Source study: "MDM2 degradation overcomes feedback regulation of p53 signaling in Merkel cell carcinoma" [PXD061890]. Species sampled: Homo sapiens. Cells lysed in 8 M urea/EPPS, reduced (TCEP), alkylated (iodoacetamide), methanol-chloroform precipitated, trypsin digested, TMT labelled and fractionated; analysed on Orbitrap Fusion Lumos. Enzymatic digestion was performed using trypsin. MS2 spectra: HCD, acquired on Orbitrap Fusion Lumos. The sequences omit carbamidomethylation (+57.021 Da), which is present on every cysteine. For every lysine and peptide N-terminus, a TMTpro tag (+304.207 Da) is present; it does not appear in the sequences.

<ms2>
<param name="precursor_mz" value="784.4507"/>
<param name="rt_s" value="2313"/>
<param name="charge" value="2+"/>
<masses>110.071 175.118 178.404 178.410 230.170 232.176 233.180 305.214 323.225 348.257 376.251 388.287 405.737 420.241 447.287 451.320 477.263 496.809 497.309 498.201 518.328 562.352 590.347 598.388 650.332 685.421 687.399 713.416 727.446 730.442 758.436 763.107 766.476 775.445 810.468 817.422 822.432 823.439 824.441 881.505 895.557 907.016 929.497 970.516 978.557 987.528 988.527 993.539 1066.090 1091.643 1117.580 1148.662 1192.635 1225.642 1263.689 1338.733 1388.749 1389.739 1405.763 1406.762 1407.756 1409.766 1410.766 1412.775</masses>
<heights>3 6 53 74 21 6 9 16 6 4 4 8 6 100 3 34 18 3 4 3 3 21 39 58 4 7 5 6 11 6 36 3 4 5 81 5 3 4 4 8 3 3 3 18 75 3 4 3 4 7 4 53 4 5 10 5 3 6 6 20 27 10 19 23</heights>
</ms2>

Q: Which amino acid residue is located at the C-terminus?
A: K (lysine).

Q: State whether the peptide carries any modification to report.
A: Yes, it carries deamidation on N1.

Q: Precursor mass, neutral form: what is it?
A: First m/z − 1.00728, then × 2: 1566.887 Da.

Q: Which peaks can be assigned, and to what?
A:
451.320 → y1 +K
598.388 → y2 +F
713.416 → y3 +D
810.468 → y4 +P
405.737 → y4^2
881.505 → y5 +A
978.557 → y6 +P
1091.643 → y7 +L
1148.662 → y8 +G
420.241 → b1 +N[Deamidated]
477.263 → b2 +G
590.347 → b3 +L
687.399 → b4 +P
758.436 → b5 +A
970.516 → b7 +PD
1117.580 → b8 +F
562.352 → a3
730.442 → a5
775.445 → precursor-H2O^2
305.214 → intact tag

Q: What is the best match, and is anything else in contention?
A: N[Deamidated]GLPAPDFK
How sure: confident
Next best: none

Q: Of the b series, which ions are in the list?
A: b1, b2, b3, b4, b5, b7 and b8.

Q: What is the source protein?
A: Kinesin-like protein KIF21A (KIF21A, Q7Z4S6), residues 135 to 143.

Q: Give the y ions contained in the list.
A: y1, y2, y3, y4, y5, y6, y7 and y8.

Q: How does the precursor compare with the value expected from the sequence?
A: Error -2.2 ppm vs. calculated m/z 784.4524.